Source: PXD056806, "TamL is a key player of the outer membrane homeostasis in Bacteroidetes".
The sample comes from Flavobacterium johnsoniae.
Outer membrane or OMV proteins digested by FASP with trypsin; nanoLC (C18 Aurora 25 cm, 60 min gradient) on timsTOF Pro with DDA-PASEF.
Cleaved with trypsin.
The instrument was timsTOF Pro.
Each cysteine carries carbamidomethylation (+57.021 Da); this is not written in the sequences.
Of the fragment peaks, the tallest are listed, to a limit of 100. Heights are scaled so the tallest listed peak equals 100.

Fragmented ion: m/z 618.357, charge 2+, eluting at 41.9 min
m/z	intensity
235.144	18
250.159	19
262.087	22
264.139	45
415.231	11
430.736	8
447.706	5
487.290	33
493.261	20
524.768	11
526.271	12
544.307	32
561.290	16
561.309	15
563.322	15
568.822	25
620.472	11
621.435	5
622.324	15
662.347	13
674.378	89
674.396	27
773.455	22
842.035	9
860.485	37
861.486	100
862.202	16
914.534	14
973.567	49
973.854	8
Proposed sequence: VYLSVIEKER
Estimated probability: 99%
Alternative assignments: none close
Modified residues: none
Molecular formula: C56H94N14O17
Monoisotopic mass: 1234.6921 Da
Intensity explained: 48%
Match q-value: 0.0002
From protein: CTP synthase (pyrG, A5FHA4)
Position in protein: 96-105
Residues whose order the peaks leave open: E7-R10
Peaks accounted for: {"a2": 235.144, "y3-NH3": 415.231, "y8++": 487.290, "b5-H2O": 544.307, "y4": 561.290, "y9++": 568.822, "y5": 674.378, "y6": 773.455, "y7": 860.485, "b8-H2O": 914.534, "y8": 973.567}